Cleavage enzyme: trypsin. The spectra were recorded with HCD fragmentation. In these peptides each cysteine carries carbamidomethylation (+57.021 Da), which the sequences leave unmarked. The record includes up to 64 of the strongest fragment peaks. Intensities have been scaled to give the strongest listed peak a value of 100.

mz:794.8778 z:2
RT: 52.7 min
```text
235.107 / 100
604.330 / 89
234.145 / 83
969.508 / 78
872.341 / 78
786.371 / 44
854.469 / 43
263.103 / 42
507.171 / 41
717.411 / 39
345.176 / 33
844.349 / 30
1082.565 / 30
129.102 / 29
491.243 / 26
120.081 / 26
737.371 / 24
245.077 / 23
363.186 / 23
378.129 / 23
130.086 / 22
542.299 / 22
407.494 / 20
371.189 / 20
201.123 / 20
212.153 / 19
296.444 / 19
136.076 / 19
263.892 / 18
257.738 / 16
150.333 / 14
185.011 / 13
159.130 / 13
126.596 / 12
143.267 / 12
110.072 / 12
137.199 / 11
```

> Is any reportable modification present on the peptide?
Reportable modification: yes; deamidation on N6.

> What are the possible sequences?
DFDELN[Deamidated]HILQESK (99%)

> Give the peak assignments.
234.145: y2
363.186: y3
491.243: y4
604.330: y5
717.411: y6
854.469: y7
969.508: y8
737.371: y12 2+
263.103: b2
378.129: b3
507.171: b4
872.341: b7
129.102: y1-H2O
130.086: y1-NH3
345.176: y3-H2O
235.107: a2
844.349: a7
786.371: p-NH3 2+
245.077: internal-DE
371.189: internal-LQE
110.072: imm(H)
120.081: imm(F)

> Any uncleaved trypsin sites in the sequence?
None present.

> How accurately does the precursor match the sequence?
The calculated value is m/z 794.8781, and the resulting error is -0.4 ppm.

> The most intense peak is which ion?
Assignment for m/z 235.107: a2, i.e. the first 2 residues (DF), charge 1+, minus CO.